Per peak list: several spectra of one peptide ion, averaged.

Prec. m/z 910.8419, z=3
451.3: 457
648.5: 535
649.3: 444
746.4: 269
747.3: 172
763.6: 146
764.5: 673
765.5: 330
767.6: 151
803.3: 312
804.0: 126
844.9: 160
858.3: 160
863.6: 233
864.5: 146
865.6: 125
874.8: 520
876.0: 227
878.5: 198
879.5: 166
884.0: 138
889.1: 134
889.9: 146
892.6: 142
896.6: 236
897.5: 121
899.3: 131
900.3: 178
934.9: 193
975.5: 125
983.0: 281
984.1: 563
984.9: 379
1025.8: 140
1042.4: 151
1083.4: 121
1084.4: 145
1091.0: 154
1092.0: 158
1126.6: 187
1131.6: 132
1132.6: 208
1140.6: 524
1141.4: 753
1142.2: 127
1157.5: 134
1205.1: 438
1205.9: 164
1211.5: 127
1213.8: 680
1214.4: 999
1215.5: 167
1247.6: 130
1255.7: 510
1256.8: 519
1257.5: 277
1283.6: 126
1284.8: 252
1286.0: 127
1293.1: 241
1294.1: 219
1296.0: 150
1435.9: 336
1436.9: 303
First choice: (+304.21)-NMVDVK(+304.21)PVITEESNDK(+304.21), high
Theoretical neutral mass: 2729.5038 Da; Order not shown by the fragments: N1-D4, P7-I9, T10-E11, S13-N14
Fragment annotation:
ion	m/z
y1	451.3
y4	767.6
y5	896.6
y7	1126.6
y10	1435.9
y11^2	934.9
y12^2	984.1
b4	764.5
b5	863.6
b6	1296.0
b6^2	648.5
b9^2	803.3
b12^2	983.0
b14^2	1083.4
b15^2	1140.6
y5-18	878.5
b8^2 or b4-18	746.4
b4 iso1	765.5
b5 iso1	864.5
y5 iso1	897.5
y10 iso1	1436.9

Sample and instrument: Organism: Arabidopsis thaliana. MS/MS fragmentation: CID. Low-resolution MS/MS; allow 0.5 m/z on fragment masses.